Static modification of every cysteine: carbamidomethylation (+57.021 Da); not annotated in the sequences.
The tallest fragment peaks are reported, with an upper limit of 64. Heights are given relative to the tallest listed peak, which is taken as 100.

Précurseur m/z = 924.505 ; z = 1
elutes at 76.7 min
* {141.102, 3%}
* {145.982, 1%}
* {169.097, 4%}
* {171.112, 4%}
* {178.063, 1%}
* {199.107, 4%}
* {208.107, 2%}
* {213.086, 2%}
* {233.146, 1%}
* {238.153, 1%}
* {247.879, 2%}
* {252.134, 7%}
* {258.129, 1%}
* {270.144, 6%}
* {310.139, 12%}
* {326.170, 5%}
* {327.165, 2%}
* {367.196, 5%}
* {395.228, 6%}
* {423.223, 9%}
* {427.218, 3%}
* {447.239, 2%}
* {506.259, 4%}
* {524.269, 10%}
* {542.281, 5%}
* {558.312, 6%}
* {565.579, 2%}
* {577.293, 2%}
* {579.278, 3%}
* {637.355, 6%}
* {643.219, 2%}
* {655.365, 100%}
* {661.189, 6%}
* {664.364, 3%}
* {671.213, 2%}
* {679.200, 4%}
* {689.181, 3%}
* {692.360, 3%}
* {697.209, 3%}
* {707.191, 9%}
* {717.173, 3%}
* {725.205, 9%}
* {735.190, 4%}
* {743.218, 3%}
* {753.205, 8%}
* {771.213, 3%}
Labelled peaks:
- 233.146: y2
- 558.312: y5
- 655.365: y6
- 199.107: b2
- 270.144: b3
- 367.196: b4
- 579.278: b6
- 692.360: b7
- 637.355: y6-H2O
- 171.112: a2
- 664.364: a7
- 141.102: internal PA-CO
- 169.097: internal PA
- 213.086: internal PD
- 310.139: internal PPD
- 326.170: internal PDL
- 423.223: internal PPDL
- 427.218: internal PDLT
- 524.269: internal PPDLT
Leading candidate: TPAPPDLTL
Conf.: 99%
Elemental formula: C42H69N9O14
Monoisotopic mass: 923.4964 Da
Bond coverage: 5 of 8
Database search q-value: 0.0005
Species: Homo sapiens
Neutral mass: 923.498 Da
Stretches of unproven order: T1-P2, P5-D6, T8-L9

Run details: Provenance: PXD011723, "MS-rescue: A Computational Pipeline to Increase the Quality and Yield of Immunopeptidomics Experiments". Sample source (organism): Homo sapiens. Digestion protocol: none (no protease). The experiment used Orbitrap Fusion Lumos as its mass spectrometer.